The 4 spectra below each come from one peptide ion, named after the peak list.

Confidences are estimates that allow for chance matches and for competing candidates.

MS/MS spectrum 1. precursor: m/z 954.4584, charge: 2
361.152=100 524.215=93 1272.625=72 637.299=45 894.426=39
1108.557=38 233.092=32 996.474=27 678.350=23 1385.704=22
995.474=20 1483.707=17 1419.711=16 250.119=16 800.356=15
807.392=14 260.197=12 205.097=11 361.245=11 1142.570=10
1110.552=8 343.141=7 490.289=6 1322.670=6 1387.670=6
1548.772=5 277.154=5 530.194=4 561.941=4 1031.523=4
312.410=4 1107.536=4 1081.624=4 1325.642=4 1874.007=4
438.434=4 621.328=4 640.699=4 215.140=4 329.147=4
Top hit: [+27.9949]-GFQYLYLTSEGMETLK (0.90)
Chemical formula: C87H130N18O28S
Bonds covered: 13 of 15
Assigned peaks:
260.197: y2
361.245: y3
490.289: y4
621.328: y5
678.350: y6
807.392: y7
894.426: y8
995.474: y9
1108.557: y10
233.092: b2
361.152: b3
524.215: b4
637.299: b5
800.356: b6
343.141: b3-H2O
205.097: a2
215.140: internal-LT
277.154: internal-YL

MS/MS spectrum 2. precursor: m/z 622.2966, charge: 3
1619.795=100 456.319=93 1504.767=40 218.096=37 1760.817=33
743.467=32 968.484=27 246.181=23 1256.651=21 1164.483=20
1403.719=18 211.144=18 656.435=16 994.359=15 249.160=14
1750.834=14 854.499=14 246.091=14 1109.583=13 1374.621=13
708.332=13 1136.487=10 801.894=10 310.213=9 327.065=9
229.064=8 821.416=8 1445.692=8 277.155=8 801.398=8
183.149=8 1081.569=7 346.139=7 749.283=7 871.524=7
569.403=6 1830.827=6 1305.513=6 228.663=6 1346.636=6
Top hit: NMDTFFTDQSSIPLVK and a sodium ion in place of a proton (+21.982 Da), position not fixed by the fragments (0.90)
Assigned peaks:
246.181: y2
456.319: y4
228.663: y4 2+
569.403: y5
656.435: y6
743.467: y7
871.524: y8
1109.583: y10
1256.651: y11
1403.719: y12
1504.767: y13
1619.795: y14
1750.834: y15
246.091: b2
994.359: b8
854.499: y8-NH3
801.398: y14-H2O 2+
801.894: y14-NH3 2+
229.064: b2-NH3
218.096: a2
183.149: internal-IP-CO
211.144: internal-IP
310.213: internal-PLV

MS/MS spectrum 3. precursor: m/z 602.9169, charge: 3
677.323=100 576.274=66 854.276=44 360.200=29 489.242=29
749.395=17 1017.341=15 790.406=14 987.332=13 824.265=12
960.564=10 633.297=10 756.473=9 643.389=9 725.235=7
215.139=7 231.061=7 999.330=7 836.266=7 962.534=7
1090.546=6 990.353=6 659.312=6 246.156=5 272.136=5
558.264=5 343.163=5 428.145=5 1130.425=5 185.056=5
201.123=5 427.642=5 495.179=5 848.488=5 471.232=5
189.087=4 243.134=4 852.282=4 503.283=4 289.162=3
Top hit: DDISIQEYLTSEANR with an iron(III) ion in place of three protons (+52.911 Da); the site is not settled (0.90)
Assigned peaks:
289.162: y2
360.200: y3
489.242: y4
576.274: y5
677.323: y6
790.406: y7
231.061: b2
854.276: b7
1017.341: b8
1130.425: b9
272.136: y2-NH3
471.232: y4-H2O
558.264: y5-H2O
659.312: y6-H2O
836.266: b7-H2O
999.330: b8-H2O
189.087: internal-TS
201.123: internal-IS
215.139: internal-LT

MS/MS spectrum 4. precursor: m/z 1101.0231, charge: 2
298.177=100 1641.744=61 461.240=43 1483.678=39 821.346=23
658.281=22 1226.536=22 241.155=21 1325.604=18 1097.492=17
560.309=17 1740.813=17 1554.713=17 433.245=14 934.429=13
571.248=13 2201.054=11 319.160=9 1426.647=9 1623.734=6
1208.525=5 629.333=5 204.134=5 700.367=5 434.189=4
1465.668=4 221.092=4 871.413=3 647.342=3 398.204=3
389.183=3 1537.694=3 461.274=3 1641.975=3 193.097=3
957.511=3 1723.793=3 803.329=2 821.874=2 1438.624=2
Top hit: [+27.9949]-LVGYVSAGTVEYLYSHDDGK (0.90)
Chemical formula: C99H145N23O34
Bonds covered: 17 of 19
Assigned peaks:
204.134: y2
319.160: y3
434.189: y4
571.248: y5
658.281: y6
821.346: y7
934.429: y8
1097.492: y9
1226.536: y10
1325.604: y11
1426.647: y12
1483.678: y13
1554.713: y14
1641.744: y15
1740.813: y16
241.155: b2
298.177: b3
461.240: b4
560.309: b5
647.342: b6
803.329: y7-H2O
1208.525: y10-H2O
1465.668: y13-H2O
1537.694: y14-NH3
1623.734: y15-H2O
1723.793: y16-NH3
629.333: b6-H2O
700.367: b7-H2O
957.511: b10-H2O
433.245: a4
2201.054: precursor
193.097: internal-GY-CO
221.092: internal-GY

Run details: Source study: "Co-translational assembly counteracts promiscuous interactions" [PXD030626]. The origin of the sample is Saccharomyces cerevisiae. The study asks whether structural motifs in yeast nucleoporins drive co-translational assembly of nuclear pore subcomplexes. Quantitative mass spectrometry of StrepII-tagged Nsp1 pull-downs compared complex composition between Nup57 wild-type and Nup57 mutant strains (alpha-beta domain deletion and CCS1 chimeras with Nup82). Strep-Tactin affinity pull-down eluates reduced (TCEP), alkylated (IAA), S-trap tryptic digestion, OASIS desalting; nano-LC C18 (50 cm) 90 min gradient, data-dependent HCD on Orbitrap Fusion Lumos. Digestion: trypsin. Instrument: Orbitrap Fusion Lumos. The peak lists were processed by MaxQuant, which moves fragments of known charge to their 1+ m/z.